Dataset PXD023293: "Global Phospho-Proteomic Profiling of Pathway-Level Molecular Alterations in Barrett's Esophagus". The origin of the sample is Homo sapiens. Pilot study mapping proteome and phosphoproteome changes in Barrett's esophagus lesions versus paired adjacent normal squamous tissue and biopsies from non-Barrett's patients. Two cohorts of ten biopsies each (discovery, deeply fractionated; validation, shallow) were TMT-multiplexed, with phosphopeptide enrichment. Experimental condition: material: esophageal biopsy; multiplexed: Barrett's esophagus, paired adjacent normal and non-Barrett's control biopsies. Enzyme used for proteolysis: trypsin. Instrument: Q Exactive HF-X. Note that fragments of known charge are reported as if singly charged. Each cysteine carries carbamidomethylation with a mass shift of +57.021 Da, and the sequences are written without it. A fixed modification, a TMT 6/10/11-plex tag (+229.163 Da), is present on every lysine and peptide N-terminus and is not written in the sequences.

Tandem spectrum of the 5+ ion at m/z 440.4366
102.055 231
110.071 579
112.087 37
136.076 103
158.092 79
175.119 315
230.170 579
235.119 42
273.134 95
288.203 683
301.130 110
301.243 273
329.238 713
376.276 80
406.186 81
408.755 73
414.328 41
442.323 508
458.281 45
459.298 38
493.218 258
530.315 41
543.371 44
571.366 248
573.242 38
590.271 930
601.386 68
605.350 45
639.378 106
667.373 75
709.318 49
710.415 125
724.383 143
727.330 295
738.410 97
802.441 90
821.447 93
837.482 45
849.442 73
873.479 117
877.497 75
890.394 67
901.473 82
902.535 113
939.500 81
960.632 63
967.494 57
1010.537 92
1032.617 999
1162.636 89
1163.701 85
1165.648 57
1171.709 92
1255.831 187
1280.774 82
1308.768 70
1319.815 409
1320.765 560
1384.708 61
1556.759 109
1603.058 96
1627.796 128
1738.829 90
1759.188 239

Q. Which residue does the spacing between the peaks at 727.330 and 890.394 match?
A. Observed difference: 163.064. Matching residue: tyrosine (Y). Residue mass: 163.063.

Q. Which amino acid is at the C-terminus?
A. It is arginine (R).

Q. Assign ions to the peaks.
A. 175.119: y1, 406.186: y3, 493.218: y4, 590.271: y5, 727.330: y6, 890.394: y7, 1384.708: y9, 1556.759: y11, 1627.796: y12, 329.238: b1, 442.323: b2, 571.366: b3, 1171.709: b7, 1308.768: b8, 158.092: y1-NH3, 573.242: y5-NH3, 709.318: y6-H2O, 1738.829: y13-H2O, 301.243: a1, 414.328: a2, 543.371: a3, 1280.774: a8, 235.119: int. HP, 273.134: int. HY-CO, 301.130: int. HY, 530.315: int. GDK, 667.373: int. GDKH, 102.055: E immonium, 110.071: H immonium, 112.087: R-NH3 immonium, 136.076: Y immonium, 230.170: whole tag

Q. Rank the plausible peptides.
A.
- VLEAGDKHYHPSCAR (prob. 99%)